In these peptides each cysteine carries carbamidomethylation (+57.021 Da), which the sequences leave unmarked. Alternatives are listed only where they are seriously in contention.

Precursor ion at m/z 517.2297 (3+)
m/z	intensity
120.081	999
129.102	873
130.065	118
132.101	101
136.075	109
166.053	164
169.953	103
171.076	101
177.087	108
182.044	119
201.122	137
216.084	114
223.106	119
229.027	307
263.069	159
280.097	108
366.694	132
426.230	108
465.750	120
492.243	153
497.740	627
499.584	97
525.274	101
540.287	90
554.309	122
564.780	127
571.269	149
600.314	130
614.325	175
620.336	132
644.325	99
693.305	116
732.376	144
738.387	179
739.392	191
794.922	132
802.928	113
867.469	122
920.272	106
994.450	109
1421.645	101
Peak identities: 166.053 y1+, 280.097 y2+, 732.376 b7+, 366.694 b7++, 497.740 b9++, 571.269 b10++, 263.069 y2-NH3+, 644.325 b6-NH3+, 120.081 Imm-F
Leading candidate: KRM(+15.99)AGTAFDFENM(+15.99) (confidence 90%)
PTMs: oxidation on M3 and oxidation on M13
Chemical formula: C65H100N18O22S2
Share of listed intensity explained: 35%
Cleavages seen: 5 of 12
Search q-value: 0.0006
Protein: Rab GDP dissociation inhibitor alpha (GDI1, P31150)
Species: Homo sapiens
Neutral mass: 1548.667 Da

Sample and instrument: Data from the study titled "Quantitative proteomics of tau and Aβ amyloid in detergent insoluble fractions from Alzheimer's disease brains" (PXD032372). The sample was sourced from Homo sapiens. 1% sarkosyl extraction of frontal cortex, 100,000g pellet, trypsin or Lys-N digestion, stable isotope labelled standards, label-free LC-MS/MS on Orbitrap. Conditions of this sample: material: frontal cortex; clinical group: Alzheimer's disease. Digested with Lys-N. The peptide ions were fragmented by HCD; the mass spectrometer was Orbitrap Eclipse.